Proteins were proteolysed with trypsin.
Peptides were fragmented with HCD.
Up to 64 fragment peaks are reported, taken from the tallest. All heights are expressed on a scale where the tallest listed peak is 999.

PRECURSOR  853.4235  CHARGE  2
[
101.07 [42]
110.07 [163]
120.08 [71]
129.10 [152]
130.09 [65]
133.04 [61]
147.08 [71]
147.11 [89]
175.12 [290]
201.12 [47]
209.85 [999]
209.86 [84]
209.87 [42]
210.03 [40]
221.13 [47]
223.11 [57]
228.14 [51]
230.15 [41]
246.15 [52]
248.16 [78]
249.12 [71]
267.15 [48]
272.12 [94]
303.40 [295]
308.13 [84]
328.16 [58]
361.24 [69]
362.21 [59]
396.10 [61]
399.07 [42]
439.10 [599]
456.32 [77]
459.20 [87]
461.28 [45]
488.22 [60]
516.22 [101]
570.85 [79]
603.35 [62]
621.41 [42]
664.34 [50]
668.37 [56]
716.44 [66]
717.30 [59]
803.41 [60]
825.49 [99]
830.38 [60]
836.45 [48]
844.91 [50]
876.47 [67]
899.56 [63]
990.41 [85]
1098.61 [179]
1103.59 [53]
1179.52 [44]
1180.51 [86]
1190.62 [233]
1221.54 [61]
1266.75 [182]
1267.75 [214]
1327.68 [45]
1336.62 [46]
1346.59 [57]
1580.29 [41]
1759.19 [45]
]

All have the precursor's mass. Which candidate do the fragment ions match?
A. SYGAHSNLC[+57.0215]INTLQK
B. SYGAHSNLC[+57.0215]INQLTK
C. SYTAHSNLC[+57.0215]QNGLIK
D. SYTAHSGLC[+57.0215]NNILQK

B

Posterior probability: 99%
Annotation: [(147.11, "y1 +K"), (248.16, "y2 +T"), (361.24, "y3 +L"), (603.35, "y5 +NQ"), (716.44, "y6 +I"), (876.47, "y7 +C[+57.0215]"), (1103.59, "y9 +NL"), (1190.62, "y10 +S"), (1327.68, "y11 +H"), (664.34, "y11 2+"), (308.13, "b3 +SYG"), (516.22, "b5 +AH"), (717.30, "b7 +SN"), (830.38, "b8 +L"), (990.41, "b9 +C[+57.0215]"), (129.10, "y1-H2O"), (130.09, "y1-NH3"), (230.15, "y2-H2O"), (223.11, "a2"), (488.22, "a5"), (844.91, "p-NH3 2+"), (101.07, "imm. Q"), (110.07, "imm. H"), (133.04, "imm. C(cam)")]